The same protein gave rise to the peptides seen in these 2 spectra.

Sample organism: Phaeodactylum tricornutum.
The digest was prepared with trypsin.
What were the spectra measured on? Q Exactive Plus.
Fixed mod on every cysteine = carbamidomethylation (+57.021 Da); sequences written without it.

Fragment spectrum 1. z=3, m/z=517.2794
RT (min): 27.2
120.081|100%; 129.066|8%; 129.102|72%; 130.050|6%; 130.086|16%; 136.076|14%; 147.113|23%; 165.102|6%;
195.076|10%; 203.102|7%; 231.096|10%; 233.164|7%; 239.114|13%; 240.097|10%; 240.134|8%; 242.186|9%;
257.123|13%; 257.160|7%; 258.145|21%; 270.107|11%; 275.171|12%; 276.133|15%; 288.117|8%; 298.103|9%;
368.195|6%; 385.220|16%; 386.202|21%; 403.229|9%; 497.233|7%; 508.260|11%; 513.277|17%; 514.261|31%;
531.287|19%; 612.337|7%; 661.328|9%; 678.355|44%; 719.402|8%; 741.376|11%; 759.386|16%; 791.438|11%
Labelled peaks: 120.08 is imm. F, 129.10 is y1-H2O, 678.36 is y5, 514.26 is y4-NH3, 147.11 is y1, 258.15 is y2-NH3, 386.20 is y3-NH3, 531.29 is y4, 513.28 is y4-H2O, 759.39 is b7, 130.09 is y1-NH3, 385.22 is y3-H2O, 276.13 is int FQ, 257.12 is int QQ, 275.17 is y2, 270.11 is int TEG-H2O, 741.38 is b7-H2O, 791.44 is y6, 231.10 is int TE, 403.23 is y3, 661.33 is y5-NH3, 242.19 is b2, 288.12 is int TEG, 257.16 is y2-H2O, 203.10 is int TE-CO, 612.34 is b6-H2O
Putative IDs:
  LKTEGTELFQQQK (99%)

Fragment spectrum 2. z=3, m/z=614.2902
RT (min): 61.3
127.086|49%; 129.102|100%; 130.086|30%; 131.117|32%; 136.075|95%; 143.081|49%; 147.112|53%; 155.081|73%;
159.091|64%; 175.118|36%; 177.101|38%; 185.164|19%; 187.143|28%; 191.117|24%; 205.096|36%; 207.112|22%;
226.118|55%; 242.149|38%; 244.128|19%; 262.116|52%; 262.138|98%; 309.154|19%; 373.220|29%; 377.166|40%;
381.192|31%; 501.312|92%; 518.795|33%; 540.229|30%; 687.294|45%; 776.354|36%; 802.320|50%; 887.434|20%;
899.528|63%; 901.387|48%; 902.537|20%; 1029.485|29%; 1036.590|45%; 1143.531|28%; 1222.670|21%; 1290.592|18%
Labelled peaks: 129.10 is y1-H2O, 262.14 is y2, 136.08 is imm. Y, 147.11 is y1, 262.12 is int FGG, 802.32 is y6, 143.08 is b2, 901.39 is y7, 687.29 is y5, 377.17 is y3, 776.35 is y13++, 130.09 is y1-NH3, 540.23 is y4, 1029.49 is y8, 1143.53 is y9, 244.13 is y2-H2O, 1290.59 is y10
Putative IDs:
  AAFGGFFNKVDFYDDK (99%)

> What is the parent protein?
peptidylprolyl isomerase (PTTT1_LOCUS36602, A0A8J9X4R7).

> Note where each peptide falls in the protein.
LKTEGTELFQQQK (148-160), AAFGGFFNKVDFYDDK (287-302).

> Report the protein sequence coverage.
They account for 29 of the protein's 383 residues (8%).